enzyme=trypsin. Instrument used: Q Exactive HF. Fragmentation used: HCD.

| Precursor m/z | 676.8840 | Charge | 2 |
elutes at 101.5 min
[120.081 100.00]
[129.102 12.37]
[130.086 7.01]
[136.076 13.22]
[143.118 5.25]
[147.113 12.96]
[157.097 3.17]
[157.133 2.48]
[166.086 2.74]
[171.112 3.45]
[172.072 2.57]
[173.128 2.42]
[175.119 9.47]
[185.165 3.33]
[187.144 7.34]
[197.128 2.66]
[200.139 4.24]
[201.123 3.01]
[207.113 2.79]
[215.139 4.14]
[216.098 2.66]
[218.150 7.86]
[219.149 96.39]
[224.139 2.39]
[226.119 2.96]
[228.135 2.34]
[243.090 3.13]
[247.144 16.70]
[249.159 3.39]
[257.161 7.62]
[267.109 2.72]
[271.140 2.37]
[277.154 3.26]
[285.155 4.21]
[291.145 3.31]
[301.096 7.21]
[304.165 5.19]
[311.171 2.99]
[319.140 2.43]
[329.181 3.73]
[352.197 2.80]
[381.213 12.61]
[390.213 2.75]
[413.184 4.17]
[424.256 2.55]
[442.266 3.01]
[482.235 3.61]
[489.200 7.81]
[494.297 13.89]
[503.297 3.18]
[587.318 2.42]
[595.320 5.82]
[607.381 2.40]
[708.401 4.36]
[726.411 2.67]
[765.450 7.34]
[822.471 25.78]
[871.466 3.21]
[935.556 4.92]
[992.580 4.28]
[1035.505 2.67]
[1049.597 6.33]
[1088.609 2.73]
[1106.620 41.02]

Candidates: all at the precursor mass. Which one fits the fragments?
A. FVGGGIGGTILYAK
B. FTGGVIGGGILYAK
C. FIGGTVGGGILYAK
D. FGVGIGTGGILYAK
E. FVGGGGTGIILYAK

It is A, FVGGGIGGTILYAK.

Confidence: 0.99
Explained peaks: imm F 120.081, y1-H2O 129.102, y1-NH3 130.086, imm Y 136.076, int(GI-CO) 143.118, y1 147.113, int(VG) 157.097, int(GI) 171.112, int(GGG) 172.072, int(TI-CO) 187.144, int(TI-H2O) 197.128, y2-H2O 200.139, y2-NH3 201.123, int(TI) 215.139, int(GGT) 216.098, y2 218.150, a2 219.149, int(GGI) 228.135, b2 247.144, int(LY-CO) 249.159, int(VGGG) 271.140, int(LY) 277.154, int(GGGI) 285.155, b3 304.165, int(IGGT) 329.181, y3 381.213, y4 494.297, y5 607.381, y7 765.450, y8 822.471, y9 935.556, y10 992.580, y11 1049.597, y12-H2O 1088.609, y12 1106.620